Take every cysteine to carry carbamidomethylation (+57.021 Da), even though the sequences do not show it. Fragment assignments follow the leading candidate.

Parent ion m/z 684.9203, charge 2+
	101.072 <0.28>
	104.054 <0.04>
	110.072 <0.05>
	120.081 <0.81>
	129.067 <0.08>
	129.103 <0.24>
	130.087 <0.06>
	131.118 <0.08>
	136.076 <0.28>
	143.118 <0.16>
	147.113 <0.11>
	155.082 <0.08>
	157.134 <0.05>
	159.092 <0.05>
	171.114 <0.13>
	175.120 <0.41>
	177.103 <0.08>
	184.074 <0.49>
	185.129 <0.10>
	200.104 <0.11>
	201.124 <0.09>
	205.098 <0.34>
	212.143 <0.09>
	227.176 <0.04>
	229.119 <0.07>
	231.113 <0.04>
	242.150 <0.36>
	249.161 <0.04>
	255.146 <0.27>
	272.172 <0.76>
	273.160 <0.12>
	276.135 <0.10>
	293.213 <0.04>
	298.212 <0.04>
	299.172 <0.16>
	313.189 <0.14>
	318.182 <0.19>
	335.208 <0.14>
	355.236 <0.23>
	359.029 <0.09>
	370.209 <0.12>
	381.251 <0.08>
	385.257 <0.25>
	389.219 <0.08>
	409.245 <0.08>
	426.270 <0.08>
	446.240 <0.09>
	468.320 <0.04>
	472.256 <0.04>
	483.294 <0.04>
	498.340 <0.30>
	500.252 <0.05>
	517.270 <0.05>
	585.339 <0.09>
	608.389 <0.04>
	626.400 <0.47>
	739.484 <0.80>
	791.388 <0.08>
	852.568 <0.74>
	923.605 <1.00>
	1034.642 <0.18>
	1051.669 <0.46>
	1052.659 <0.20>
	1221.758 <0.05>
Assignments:
175.120 y1 +R
272.172 y2 +P
385.257 y3 +L
498.340 y4 +L
626.400 y5 +Q
739.484 y6 +L
852.568 y7 +L
923.605 y8 +A
1051.669 y9 +Q
205.098 b2 +FG
318.182 b3 +L
446.240 b4 +Q
255.146 y2-NH3
1034.642 y9-NH3
500.252 b5-NH3
177.103 a2
143.118 GL-CO internal
157.134 AL-CO internal
171.114 GL internal
185.129 AL internal
200.104 QA internal
227.176 LL internal
242.150 LQ internal
298.212 ALL internal
299.172 GLQ internal
313.189 LQA internal
355.236 LLQ internal
370.209 GLQA internal
426.270 LQAL internal
468.320 LLQL internal
101.072 imm Q
120.081 imm F
Top candidate: FGLQALLQLLPR
Estimated confidence: confident
Other possibilities: none
Calculated mass: 1367.8289 Da; Observed mass: 1367.826 Da; Stretches of unproven order: F1-G2

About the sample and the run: The sample comes from Neurospora crassa. Sample conditions: strain: FGSC 2489; genotype: wild type; medium: Vogel's salts, pre-grown on 2% sucrose; treatment: D-xylose; dose: 2 mM; time: 2 minute. The peptides result from digestion with trypsin. The instrument was Q Exactive.